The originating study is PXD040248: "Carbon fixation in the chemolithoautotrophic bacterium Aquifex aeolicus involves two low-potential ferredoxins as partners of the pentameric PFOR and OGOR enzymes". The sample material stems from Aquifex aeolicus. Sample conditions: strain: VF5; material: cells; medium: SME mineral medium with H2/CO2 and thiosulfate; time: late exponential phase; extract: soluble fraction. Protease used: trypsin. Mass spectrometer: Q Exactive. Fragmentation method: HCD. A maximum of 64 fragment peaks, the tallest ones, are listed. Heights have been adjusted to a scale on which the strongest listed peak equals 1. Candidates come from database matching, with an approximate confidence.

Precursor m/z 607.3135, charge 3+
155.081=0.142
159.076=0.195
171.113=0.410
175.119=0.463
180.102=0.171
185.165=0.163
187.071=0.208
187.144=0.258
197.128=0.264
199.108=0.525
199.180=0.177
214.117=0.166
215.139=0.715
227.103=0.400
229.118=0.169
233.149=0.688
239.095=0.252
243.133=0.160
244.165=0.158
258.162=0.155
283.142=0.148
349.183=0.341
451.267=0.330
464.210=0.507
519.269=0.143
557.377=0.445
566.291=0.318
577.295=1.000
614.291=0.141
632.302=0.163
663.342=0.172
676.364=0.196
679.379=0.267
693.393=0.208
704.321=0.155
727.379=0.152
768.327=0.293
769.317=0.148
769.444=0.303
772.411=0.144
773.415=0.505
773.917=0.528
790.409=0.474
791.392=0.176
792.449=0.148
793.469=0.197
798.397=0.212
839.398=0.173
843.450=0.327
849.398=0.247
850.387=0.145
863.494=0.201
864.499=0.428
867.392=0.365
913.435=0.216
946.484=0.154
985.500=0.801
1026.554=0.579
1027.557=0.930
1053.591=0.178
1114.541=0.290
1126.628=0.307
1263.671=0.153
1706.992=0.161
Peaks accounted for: 175.119 y1+, 349.183 y3+, 464.210 y4+, 577.295 y5+, 676.364 y6+, 790.409 y7+, 243.133 b2+, 632.302 b5+, 614.291 b5-H2O+, 727.379 b6-H2O+, 913.435 b8-H2O+, 215.139 a2+
Peptide call: EIQNFLEGVNVIDSSR
Confidence: 0.99
Mods: none; Intensity explained: 23%; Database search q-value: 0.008; From protein: Glutamate racemase (murI, O66662); Observed mass: 1818.919 Da; Residues whose order the peaks leave open: E1-I2, Q3-F5, L6-V9
Likely also present: IGTPANHVYALLDYLR (3+), giving 171.113 b2+, 451.267 y3+, 566.291 y4+, 679.379 y5+, 863.494 y7+